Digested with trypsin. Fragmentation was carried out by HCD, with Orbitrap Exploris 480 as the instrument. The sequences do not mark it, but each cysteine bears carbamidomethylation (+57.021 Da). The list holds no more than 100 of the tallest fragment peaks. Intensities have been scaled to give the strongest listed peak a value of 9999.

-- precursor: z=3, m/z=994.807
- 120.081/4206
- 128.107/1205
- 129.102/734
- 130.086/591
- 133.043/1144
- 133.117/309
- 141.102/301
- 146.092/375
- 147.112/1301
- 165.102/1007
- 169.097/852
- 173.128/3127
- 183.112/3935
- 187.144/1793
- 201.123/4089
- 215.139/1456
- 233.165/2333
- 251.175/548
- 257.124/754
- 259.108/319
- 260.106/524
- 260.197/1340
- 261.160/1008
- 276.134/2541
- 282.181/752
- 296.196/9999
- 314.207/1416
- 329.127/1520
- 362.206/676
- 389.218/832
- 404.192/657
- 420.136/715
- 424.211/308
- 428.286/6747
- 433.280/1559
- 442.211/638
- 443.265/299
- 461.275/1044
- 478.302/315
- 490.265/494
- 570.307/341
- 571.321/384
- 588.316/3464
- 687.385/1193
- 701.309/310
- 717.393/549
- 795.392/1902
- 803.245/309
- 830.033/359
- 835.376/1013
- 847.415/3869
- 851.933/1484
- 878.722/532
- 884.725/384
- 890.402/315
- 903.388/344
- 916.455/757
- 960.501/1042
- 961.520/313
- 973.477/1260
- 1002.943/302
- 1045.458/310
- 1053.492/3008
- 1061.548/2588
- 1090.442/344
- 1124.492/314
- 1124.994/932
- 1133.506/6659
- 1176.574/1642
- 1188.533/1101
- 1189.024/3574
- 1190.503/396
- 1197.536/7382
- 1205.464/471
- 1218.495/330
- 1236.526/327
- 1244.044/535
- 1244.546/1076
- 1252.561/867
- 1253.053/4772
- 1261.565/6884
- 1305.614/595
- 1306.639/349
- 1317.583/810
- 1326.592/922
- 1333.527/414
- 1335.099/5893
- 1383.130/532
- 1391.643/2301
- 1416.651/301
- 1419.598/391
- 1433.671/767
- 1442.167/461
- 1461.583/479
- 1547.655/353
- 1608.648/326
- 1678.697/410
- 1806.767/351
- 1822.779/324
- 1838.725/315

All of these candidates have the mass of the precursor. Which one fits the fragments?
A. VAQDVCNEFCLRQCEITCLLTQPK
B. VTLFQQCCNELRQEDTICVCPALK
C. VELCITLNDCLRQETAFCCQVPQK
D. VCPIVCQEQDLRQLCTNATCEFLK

Option B, VTLFQQCCNELRQEDTICVCPALK. The counts of b and y ions that match are 3 for A, 28 for B, 2 for C and 4 for D.

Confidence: 99%
Annotation: 296.196 [b3-H2O], 1197.536 [y19++], 1261.565 [y20++], 428.286 [y4], 1133.506 [y18++], 1335.099 [y21++], 1253.053 [y20-NH3++], 120.081 [Imm-F], 201.123 [b2], 183.112 [b2-H2O], 847.415 [y7], 588.316 [y5], 173.128 [a2], 1053.492 [y17++], 1061.548 [y9], 276.134 [internal FQ], 233.165 [internal LF-CO], 1391.643 [y22++], 795.392 [y13++], 187.144 [internal TL-CO], 1176.574 [y10], 433.280 [a4], 329.127 [internal CPA], 851.933 [y14++], 215.139 [internal TL], 314.207 [b3], 260.197 [y2], 147.112 [y1], 973.477 [y16++], 687.385 [y6], 133.043 [Imm-C(cam)], 1188.533 [y19-H2O++], 461.275 [b4], 960.501 [y8], 261.160 [internal LF], 1124.994 [y18-NH3++], 1326.592 [b21++], 1252.561 [y20-H2O++], 169.097 [internal PA], 389.218 [internal LFQ], 1317.583 [b21-H2O++], 1433.671 [y12], 916.455 [y15++], 257.124 [internal QQ], 282.181 [internal PAL], 129.102 [y1-H2O], 420.136 [internal CVC], 362.206 [internal TLF], 404.192 [internal FQQ], 442.211 [internal CPAL], 1305.614 [y11], 130.086 [y1-NH3], 717.393 [b6], 1383.130 [y22-NH3++], 260.106 [internal CV], 490.265 [internal TLFQ], 1442.167 [y23++], 571.321 [b5-H2O], 890.402 [y21+++], 1124.492 [y18-H2O++], 424.211 [y7++], 1002.943 [b16-H2O++], 1416.651 [y12-NH3], 141.102 [internal PA-CO], 443.265 [b4-H2O]